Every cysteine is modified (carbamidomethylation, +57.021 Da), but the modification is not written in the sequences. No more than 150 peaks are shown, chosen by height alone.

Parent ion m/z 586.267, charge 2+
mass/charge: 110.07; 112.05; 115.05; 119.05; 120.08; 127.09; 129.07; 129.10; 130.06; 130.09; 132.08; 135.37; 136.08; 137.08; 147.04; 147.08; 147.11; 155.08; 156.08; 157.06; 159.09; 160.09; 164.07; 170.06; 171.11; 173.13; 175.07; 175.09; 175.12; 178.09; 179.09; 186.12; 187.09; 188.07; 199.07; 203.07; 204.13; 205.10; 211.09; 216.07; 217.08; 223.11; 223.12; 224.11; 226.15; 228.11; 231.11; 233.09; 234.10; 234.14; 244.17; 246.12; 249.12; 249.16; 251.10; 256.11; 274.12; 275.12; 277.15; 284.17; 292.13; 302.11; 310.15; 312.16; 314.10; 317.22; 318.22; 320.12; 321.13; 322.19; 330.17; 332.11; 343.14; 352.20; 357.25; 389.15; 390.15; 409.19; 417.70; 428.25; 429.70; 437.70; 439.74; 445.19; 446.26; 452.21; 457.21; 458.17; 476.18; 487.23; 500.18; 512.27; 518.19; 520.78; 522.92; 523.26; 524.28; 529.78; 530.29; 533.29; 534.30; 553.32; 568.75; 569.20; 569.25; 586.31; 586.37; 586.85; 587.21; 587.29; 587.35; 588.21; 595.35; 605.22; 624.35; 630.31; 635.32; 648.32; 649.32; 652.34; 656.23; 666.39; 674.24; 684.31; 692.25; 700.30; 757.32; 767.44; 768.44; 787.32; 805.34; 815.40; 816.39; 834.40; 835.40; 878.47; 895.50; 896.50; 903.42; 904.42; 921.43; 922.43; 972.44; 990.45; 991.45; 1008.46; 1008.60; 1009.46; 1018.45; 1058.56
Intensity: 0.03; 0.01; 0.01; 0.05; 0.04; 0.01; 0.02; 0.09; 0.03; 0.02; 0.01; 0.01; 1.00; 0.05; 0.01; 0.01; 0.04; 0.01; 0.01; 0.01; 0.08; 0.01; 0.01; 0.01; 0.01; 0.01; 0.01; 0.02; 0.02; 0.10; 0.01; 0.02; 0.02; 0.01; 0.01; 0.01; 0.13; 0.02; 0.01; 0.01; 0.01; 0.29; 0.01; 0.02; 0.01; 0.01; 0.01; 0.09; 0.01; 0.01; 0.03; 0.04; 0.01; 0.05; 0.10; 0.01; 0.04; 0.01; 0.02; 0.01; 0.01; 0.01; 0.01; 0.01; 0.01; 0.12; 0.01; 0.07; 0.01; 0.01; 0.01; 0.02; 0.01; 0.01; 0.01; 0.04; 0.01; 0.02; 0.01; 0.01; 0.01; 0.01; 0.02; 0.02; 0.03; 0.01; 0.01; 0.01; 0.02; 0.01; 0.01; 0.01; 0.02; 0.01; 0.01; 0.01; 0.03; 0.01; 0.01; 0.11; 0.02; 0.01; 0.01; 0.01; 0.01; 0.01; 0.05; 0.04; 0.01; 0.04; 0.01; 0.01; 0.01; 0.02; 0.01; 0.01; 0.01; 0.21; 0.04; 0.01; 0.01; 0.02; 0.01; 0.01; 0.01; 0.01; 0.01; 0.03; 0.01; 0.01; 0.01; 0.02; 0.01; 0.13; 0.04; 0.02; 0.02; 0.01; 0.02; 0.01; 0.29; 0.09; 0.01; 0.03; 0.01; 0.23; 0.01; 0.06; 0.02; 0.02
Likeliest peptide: YSSWDSELGK (prob. 99%)
Modifications: none
Elemental formula: C52H74N12O19
Monoisotopic mass: 1170.5193 Da
Bonds covered: 9 of 9
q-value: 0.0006
Neutral mass: 1170.519 Da
Labelled peaks: {"136.08": "immonium Y", "921.43": "y8", "223.11": "a2", "1008.46": "y9", "648.32": "y6", "204.13": "y2", "834.40": "y7", "317.22": "y3", "533.29": "y5", "251.10": "b2", "922.43": "y8 isotope", "129.10": "y1-H2O", "233.09": "b2-H2O", "159.09": "immonium W", "320.12": "b3-H2O", "1009.46": "y9 isotope", "137.08": "immonium Y isotope", "246.12": "int SW-CO", "649.32": "y6 isotope", "147.11": "y1", "274.12": "int SW", "389.15": "int SWD", "835.40": "y7 isotope", "446.26": "y4", "990.45": "y9-H2O", "130.09": "y1-NH3", "332.11": "int DSE", "186.12": "y2-H2O", "224.11": "a2 isotope", "409.19": "y7-NH3++", "903.42": "y8-H2O", "445.19": "int DSEL", "476.18": "int SSWD", "518.19": "int WDSE", "534.30": "y5 isotope", "302.11": "int WD", "217.08": "int SE", "147.08": "int SS-CO", "452.21": "y8-H2O++", "318.22": "y3 isotope", "314.10": "int DSE-H2O", "630.31": "y6-H2O", "330.17": "int SEL", "417.70": "y7++", "816.39": "y7-H2O", "175.07": "int SS", "199.07": "int SE-H2O", "904.42": "y8-H2O isotope", "157.06": "int SS-H2O", "160.09": "immonium W isotope", "234.10": "b2-H2O isotope", "171.11": "int LG", "256.11": "int SW-H2O", "428.25": "y4-H2O", "203.07": "int DS", "991.45": "y9-H2O isotope", "312.16": "int SEL-H2O", "275.12": "int SW isotope", "390.15": "int SWD isotope", "321.13": "b3-H2O isotope"}

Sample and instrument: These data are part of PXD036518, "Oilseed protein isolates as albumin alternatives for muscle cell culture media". Sample details: organism: Brassica napus; material: rapeseed protein isolate; extract: alkaline extraction, acid precipitation, soluble at pH 7.2, ultrafiltration 3 kDa. The peptides result from digestion with trypsin. Precursors were fragmented using HCD; instrument: Orbitrap Exploris 480.